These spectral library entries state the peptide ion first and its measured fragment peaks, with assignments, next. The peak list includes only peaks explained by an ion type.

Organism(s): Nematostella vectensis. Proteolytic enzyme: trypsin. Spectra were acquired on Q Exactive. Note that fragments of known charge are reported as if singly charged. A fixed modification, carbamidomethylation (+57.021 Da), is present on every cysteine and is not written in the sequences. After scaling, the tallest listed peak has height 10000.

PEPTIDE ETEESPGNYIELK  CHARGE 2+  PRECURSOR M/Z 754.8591
mz 129.10 intens 1531 (y1-H2O)
mz 130.09 intens 688 (y1-NH3)
mz 136.08 intens 451 (imm Y)
mz 147.11 intens 1598 (y1)
mz 167.08 intens 366 (int(SP-H2O))
mz 185.09 intens 1025 (int(SP))
mz 203.10 intens 829 (a2)
mz 213.09 intens 1941 (b2-H2O)
mz 231.10 intens 1316 (b2)
mz 241.08 intens 1560 (int(EE-H2O))
mz 243.13 intens 418 (int(IE))
mz 259.09 intens 1813 (int(EE))
mz 260.20 intens 1192 (y2)
mz 269.12 intens 502 (int(PGN))
mz 328.11 intens 986 (int(EES-H2O))
mz 342.13 intens 1759 (b3-H2O)
mz 346.12 intens 398 (int(EES))
mz 360.14 intens 691 (b3)
mz 371.23 intens 792 (y3-H2O)
mz 389.24 intens 784 (y3)
mz 432.19 intens 528 (int(PGNY))
mz 471.17 intens 595 (b4-H2O)
mz 502.33 intens 715 (y4)
mz 545.27 intens 321 (int(PGNYI))
mz 558.21 intens 450 (b5-H2O)
mz 665.39 intens 681 (y5)
mz 674.31 intens 637 (int(PGNYIE))
mz 836.45 intens 975 (y7)
mz 933.50 intens 10000 (y8)
mz 1020.54 intens 3335 (y9)
mz 1131.56 intens 485 (y10-H2O)
mz 1149.58 intens 1381 (y10)
mz 1278.61 intens 641 (y11)
Confidence: firm

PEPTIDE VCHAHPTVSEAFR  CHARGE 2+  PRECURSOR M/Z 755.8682
mz 110.07 intens 409 (imm H)
mz 175.12 intens 202 (y1)
mz 209.10 intens 386 (int(HA))
mz 393.22 intens 215 (y3)
mz 397.17 intens 600 (b3)
mz 440.21 intens 170 (a4)
mz 468.20 intens 819 (b4)
mz 577.27 intens 654 (a5)
mz 605.26 intens 854 (b5)
mz 706.33 intens 374 (y12++)
mz 809.42 intens 151 (y7)
mz 906.47 intens 3191 (y8)
mz 1043.53 intens 1715 (y9)
mz 1114.56 intens 586 (y10)
mz 1251.63 intens 1202 (y11)
mz 1510.73 intens 10000 (prec)
Confidence: firm